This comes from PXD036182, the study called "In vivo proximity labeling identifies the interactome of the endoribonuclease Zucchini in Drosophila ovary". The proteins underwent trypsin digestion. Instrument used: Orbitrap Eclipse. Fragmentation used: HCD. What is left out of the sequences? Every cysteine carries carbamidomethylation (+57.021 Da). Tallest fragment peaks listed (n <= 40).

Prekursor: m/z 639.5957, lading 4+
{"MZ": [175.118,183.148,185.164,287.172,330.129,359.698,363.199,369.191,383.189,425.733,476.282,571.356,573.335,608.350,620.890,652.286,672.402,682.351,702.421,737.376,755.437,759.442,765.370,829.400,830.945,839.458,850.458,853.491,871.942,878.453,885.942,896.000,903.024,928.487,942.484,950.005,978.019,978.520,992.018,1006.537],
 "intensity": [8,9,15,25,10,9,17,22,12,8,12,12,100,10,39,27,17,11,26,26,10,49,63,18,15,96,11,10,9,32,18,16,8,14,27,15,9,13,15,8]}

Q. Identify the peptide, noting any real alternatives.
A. STRFCLICNYVSRIIVPITSR (0.99)

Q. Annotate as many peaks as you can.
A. 175.118 = y1 | 287.172 = y5^2+ | 363.199 = y3 | 383.189 = b6^2+ | 476.282 = y4 | 571.356 = y10^2+ | 573.335 = y5 | 620.890 = y11^2+ | 652.286 = b5 | 672.402 = y6 | 702.421 = y12^2+ | 737.376 = a6 | 759.442 = y13^2+ | 765.370 = b6 | 829.400 = b13^2+ | 830.945 = y14-NH3^2+ | 839.458 = y14^2+ | 850.458 = a7 | 878.453 = b7 | 885.942 = b14^2+ | 896.000 = y15^2+ | 942.484 = b15^2+ | 992.018 = b16^2+

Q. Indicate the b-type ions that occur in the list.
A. b5, b6, b7, b13, b14, b15 and b16.

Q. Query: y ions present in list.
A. y1, y3, y4, y5, y6, y10, y11, y12, y13, y14 and y15.

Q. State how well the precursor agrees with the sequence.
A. The calculated value is m/z 639.5951, and the resulting error is +1.0 ppm.